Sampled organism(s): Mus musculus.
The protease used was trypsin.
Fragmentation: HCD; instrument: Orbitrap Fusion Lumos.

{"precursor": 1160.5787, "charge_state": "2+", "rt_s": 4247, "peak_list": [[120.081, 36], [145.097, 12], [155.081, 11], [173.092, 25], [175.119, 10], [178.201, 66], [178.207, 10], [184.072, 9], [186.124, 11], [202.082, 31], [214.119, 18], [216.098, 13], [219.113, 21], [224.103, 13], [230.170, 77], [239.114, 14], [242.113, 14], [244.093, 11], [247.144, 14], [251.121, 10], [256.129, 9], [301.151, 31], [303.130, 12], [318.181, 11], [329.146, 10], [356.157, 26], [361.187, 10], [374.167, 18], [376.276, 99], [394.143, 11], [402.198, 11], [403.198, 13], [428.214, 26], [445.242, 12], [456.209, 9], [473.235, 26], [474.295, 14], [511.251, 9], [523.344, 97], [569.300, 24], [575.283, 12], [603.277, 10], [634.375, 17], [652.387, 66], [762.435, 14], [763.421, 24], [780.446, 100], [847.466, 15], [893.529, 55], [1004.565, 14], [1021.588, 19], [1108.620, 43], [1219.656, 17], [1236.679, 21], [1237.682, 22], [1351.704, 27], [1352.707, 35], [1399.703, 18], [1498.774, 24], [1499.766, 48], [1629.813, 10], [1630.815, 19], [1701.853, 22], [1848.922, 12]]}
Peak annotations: 120.081 is imm(F); 145.097 is a(2); 155.081 is b(2)-18; 173.092 is b(2); 184.072 is internal SN-18; 186.124 is internal NV-28; 202.082 is internal SN; 214.119 is internal NV; 216.098 is internal QS; 219.113 is internal FA; 230.170 is whole tag; 242.113 is b(3)-18; 244.093 is internal DQ; 247.144 is internal VF; 301.151 is internal SNV; 303.130 is internal TSN; 318.181 is internal VFA; 356.157 is b(4)-18; 361.187 is internal NVF; 374.167 is b(4); 376.276 is y(1); 394.143 is internal MFD; 402.198 is internal TSNV; 445.242 is a(5); 456.209 is b(5)-17; 473.235 is b(5); 523.344 is y(2); 603.277 is b(6)-17; 634.375 is y(3)-18; 652.387 is y(3); 762.435 is y(4)-18; 763.421 is y(4)-17; 780.446 is y(4); 893.529 is y(5); 1004.565 is y(6)-17; 1021.588 is y(6); 1108.620 is y(7); 1219.656 is y(8)-17; 1236.679 is y(8); 1237.682 is y(8) iso1; 1351.704 is y(9); 1352.707 is y(9) iso1; 1498.774 is y(10); 1629.813 is y(11); 1630.815 is y(11) iso1
ID: ATSNVFAMFDQSQIQEFK(tmt)
Certainty: 99%
Mods: a TMT 6/10/11-plex tag on K18
Elemental formula: C101[13C]4H159N24[15N]O32S
Monoisotopic mass: 2319.1408 Da
Matched intensity: 77%
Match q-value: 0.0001
Measured neutral mass: 2319.143 Da
Order not fixed by the main ion series: A1-T2, S3-N4, F6-A7